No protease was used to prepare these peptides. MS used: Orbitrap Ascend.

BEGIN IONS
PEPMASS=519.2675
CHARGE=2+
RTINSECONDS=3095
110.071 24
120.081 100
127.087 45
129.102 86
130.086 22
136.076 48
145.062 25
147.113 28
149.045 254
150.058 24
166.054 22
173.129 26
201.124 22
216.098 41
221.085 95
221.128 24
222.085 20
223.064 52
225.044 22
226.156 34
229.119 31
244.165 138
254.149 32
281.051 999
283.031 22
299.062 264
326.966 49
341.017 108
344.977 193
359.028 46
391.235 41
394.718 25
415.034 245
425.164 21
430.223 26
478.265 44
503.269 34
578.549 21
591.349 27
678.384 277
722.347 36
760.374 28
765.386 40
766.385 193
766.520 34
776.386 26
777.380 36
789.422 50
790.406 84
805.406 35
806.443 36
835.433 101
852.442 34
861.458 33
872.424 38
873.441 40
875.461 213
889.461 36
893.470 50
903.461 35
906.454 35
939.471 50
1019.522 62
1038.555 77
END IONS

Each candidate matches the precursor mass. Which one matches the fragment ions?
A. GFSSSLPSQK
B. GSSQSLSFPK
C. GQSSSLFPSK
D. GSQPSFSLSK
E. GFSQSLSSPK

B - GSSQSLSFPK. Matching the b and y ions to the spectrum gives 1 for A, 9 for B, 5 for C, 3 for D and 2 for E.

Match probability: 99%
Explained peaks:
* 120.081 = imm F
* 129.102 = y1-H2O
* 130.086 = y1-NH3
* 145.062 = b2
* 147.113 = y1
* 226.156 = y2-H2O
* 244.165 = y2
* 391.235 = y3
* 394.718 = y7-H2O(2+)
* 478.265 = y4
* 591.349 = y5
* 678.384 = y6
* 789.422 = y7-NH3
* 806.443 = y7
* 875.461 = y8-H2O
* 893.470 = y8